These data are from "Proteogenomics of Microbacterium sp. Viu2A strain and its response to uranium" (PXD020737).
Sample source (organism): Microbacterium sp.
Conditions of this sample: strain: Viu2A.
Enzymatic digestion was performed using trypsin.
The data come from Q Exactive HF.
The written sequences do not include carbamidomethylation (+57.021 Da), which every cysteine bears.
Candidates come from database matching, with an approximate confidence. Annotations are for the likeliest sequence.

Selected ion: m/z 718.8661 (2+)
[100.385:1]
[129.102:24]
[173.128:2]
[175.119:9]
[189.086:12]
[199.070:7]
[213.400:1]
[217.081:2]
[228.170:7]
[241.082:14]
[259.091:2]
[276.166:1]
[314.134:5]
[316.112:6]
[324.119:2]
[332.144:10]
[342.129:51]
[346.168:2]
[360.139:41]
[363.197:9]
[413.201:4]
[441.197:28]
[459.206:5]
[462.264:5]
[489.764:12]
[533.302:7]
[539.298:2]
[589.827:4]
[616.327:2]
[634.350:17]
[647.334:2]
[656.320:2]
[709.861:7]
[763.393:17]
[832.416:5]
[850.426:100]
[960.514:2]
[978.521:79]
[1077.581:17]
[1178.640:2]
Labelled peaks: 175.119 y1; 276.166 y2; 363.197 y3; 462.264 y4; 533.302 y5; 1077.581 y10; 539.298 y10 2+; 1178.640 y11; 589.827 y11 2+; 647.334 y12 2+; 259.091 b2; 360.139 b3; 346.168 y3-NH3; 241.082 b2-H2O; 342.129 b3-H2O; 332.144 a3; 709.861 prec-H2O 2+
ID: [+42.0106]-TDTLKSESAVSTR (0.99)
Chemical formula: C58H101N17O25
Calculated monoisotopic mass: 1435.7155 Da
Explained intensity: 35%
Bonds covered: 8 of 12
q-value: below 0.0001
From protein: Sugar ABC transporter permease (MLI01_04570, A0A4Y4B4E5)
Measured neutral mass: 1435.718 Da
Residues whose order the peaks leave open: L4-S8